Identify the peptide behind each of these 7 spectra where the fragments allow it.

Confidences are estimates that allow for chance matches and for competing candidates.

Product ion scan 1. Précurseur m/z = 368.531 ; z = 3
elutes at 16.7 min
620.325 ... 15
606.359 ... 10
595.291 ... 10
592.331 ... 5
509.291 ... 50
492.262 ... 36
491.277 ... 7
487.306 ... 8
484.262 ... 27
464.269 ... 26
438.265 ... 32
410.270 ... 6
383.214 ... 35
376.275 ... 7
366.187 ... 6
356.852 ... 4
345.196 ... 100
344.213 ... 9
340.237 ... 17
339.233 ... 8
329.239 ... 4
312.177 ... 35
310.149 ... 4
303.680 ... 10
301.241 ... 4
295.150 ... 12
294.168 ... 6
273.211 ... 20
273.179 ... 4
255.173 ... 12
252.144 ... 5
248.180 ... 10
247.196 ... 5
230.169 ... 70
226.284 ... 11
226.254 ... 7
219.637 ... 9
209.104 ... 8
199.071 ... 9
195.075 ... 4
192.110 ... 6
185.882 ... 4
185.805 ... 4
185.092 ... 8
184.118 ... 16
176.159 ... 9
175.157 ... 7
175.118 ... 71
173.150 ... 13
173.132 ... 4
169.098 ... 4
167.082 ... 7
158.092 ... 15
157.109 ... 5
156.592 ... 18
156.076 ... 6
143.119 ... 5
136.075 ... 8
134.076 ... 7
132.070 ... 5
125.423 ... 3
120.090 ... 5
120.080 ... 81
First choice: (+229.16)-N(+0.98)FQTAHR
Confidence in the match: 98%
Molecular formula: C45[13C]4H75N14[15N]O14 | Source protein: PC4 and SFRS1-interacting protein (PSIP1, O75475)
Marked peaks:
  120.080 imm(F)
  156.592 y2^2
  157.109 y1-H2O
  158.092 y1-NH3
  175.118 y1
  192.110 y3^2
  209.104 internal AH
  230.169 whole tag
  294.168 y2-H2O
  295.150 y2-NH3
  310.149 internal TAH
  312.177 y2
  345.196 b1
  366.187 y3-NH3
  383.214 y3
  464.269 a2
  484.262 y4
  492.262 b2
  592.331 a3
  595.291 y5-NH3
  620.325 b3

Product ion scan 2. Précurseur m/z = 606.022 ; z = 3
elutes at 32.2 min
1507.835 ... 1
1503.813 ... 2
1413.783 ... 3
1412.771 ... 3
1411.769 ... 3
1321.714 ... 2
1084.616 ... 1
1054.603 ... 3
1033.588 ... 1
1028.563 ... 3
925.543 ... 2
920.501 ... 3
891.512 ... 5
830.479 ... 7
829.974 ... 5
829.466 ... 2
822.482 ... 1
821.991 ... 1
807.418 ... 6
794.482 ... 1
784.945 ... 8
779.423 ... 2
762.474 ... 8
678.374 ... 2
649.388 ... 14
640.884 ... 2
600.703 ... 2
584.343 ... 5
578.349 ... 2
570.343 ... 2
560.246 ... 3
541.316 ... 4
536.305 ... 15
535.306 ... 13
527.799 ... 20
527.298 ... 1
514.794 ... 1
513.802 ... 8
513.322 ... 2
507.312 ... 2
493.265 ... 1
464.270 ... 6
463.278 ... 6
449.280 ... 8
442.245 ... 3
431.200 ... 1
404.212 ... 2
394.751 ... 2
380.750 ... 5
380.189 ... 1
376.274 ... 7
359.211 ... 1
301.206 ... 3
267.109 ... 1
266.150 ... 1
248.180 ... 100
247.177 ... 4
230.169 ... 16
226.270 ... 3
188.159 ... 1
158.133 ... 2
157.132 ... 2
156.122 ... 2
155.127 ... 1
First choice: none found

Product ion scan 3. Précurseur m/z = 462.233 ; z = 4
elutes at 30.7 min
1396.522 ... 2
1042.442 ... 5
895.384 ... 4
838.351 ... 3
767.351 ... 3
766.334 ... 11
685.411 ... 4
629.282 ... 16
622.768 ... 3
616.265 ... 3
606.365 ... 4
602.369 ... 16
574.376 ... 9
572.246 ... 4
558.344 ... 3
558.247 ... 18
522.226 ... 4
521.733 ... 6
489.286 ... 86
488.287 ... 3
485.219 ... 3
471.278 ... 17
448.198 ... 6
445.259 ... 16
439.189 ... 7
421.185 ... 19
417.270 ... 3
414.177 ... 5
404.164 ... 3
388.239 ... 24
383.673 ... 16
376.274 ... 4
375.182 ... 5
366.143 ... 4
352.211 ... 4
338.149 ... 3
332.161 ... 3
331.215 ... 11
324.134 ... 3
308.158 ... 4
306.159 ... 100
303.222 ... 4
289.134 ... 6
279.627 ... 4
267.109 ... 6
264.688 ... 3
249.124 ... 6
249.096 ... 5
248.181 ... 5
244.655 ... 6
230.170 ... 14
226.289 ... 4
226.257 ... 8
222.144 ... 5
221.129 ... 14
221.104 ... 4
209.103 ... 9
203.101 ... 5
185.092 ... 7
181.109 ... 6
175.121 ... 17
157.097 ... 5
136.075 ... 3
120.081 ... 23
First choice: (+229.16)-TGTITTFEHAHN(+0.98)MR
Confidence in the match: 99%
Molecular formula: C76[13C]4H125N22[15N]O25S | Source protein: Elongation factor 2 (EEF2, P13639)
Marked peaks:
  120.081 imm(F)
  175.121 y1
  181.109 internal HA-CO
  185.092 internal TT-H2O
  203.101 internal TT
  209.103 internal HA
  221.129 internal TF-CO
  230.170 whole tag
  249.096 internal EH-H2O
  249.124 internal TF
  267.109 internal EH
  279.627 y4^2
  289.134 y2-NH3
  303.222 a1
  306.159 y2
  331.215 b1
  383.673 y6^2
  388.239 b2
  404.164 y3-NH3
  414.177 internal FEH
  421.185 y3
  439.189 y7-H2O^2
  448.198 y7^2
  471.278 b3-H2O
  489.286 b3
  521.733 y8^2
  558.247 y4
  572.246 y9^2
  574.376 a4
  602.369 b4
  622.768 y10^2
  629.282 y5
  685.411 b5-H2O
  766.334 y6
  895.384 y7
  1042.442 y8

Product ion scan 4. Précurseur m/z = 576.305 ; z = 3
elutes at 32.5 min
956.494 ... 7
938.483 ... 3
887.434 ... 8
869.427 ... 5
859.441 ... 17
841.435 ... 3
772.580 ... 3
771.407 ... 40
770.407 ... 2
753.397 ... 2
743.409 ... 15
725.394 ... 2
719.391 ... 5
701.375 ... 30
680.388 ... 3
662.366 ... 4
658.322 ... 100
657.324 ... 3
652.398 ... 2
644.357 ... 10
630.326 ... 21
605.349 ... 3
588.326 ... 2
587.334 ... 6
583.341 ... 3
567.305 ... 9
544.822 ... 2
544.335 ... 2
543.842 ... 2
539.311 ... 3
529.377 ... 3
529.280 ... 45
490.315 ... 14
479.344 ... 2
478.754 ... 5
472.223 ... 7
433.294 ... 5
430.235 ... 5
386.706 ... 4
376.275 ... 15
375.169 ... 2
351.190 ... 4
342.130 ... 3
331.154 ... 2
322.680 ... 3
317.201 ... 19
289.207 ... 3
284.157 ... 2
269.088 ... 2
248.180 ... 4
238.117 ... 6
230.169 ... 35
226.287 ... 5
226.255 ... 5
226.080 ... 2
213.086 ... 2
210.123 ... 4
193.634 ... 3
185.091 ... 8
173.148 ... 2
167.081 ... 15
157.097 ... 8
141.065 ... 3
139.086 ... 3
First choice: unknown

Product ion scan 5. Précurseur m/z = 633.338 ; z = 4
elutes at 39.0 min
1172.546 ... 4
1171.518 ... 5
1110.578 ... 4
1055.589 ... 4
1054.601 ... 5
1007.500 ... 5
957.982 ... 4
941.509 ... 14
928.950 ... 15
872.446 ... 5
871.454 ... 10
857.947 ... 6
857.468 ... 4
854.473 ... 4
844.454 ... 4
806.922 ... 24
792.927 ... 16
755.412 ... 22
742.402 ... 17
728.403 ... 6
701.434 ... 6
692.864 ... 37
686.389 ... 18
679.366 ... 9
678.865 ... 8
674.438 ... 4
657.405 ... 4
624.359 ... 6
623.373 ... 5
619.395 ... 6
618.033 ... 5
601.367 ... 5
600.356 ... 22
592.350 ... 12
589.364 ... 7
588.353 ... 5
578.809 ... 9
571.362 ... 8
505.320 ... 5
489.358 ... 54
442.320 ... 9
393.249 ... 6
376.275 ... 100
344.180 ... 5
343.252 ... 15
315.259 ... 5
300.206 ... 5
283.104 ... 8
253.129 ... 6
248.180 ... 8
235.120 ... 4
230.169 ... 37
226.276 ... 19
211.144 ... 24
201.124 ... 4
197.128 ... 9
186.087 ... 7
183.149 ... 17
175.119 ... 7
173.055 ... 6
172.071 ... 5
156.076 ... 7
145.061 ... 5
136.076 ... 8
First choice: (+229.16)-IVEN(+0.98)GQERVEVEEDGQLK(+229.16)
Confidence in the match: 99%
Molecular formula: C102[13C]8H182N26[15N]2O39
Marked peaks:
  145.061 internal N(+0.98)G-CO
  173.055 internal N(+0.98)G
  186.087 internal GQ
  230.169 whole tag
  315.259 a1
  343.252 b1
  376.275 y1
  442.320 b2
  489.358 y2
  571.362 b3
  578.809 b8^2
  657.405 y4-NH3
  674.438 y4
  678.865 y10-H2O^2
  679.366 y10-H2O^2+i
  686.389 b4
  692.864 b10^2
  742.402 b11^2
  806.922 b12^2
  928.950 b14^2

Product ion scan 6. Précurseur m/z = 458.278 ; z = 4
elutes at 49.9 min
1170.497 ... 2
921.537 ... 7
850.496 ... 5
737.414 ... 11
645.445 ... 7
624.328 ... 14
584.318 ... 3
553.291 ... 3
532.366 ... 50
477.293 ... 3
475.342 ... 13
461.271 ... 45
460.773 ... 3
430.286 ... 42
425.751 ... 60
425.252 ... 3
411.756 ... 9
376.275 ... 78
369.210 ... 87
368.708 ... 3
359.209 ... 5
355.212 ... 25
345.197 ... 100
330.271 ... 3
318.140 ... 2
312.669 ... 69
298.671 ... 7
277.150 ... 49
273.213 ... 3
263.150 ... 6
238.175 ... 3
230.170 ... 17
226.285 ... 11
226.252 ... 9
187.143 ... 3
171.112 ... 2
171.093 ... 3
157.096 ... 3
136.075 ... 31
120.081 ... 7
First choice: (+229.16)-EH(+57.02)ALLAYTLGVK(+229.16)
Confidence in the match: 75%
Marked peaks:
  136.075 imm(Y)
  157.096 internal GV
  171.112 internal LG
  230.170 whole tag
  238.175 y2^2
  277.150 b2^2
  312.669 b3^2
  359.209 b1
  369.210 b4^2
  376.275 y1
  425.751 b5^2
  461.271 b6^2
  475.342 y2
  532.366 y3
  553.291 b2
  584.318 b8-H2O^2
  624.328 b3
  645.445 y4
  737.414 b4
  850.496 b5
  921.537 b6

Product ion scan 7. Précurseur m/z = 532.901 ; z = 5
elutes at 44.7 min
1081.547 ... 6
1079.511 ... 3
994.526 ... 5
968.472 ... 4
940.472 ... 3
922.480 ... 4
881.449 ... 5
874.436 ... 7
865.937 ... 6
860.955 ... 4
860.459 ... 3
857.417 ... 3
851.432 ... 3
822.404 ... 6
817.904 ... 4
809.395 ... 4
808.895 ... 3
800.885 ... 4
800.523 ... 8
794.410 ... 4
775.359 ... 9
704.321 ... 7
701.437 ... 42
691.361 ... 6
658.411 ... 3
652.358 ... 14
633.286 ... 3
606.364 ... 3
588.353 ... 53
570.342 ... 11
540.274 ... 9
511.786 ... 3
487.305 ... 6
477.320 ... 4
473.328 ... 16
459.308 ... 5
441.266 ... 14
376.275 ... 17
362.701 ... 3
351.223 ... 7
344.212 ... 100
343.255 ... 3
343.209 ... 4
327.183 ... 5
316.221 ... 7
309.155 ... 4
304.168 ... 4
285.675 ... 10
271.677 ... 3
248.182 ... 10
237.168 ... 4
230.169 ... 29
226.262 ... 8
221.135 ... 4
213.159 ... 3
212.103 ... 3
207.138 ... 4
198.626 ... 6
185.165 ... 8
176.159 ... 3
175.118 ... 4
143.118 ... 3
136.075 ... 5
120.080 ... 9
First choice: no peptide assigned

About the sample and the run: Organism(s): Homo sapiens. Experimental condition: strain: SaOS-2; material: osteosarcoma cells; tmt mix: MST4 overexpression and empty vector control, three replicates each. Protease: trypsin. The mass spectrometer used was Orbitrap Fusion, with HCD as the fragmentation method.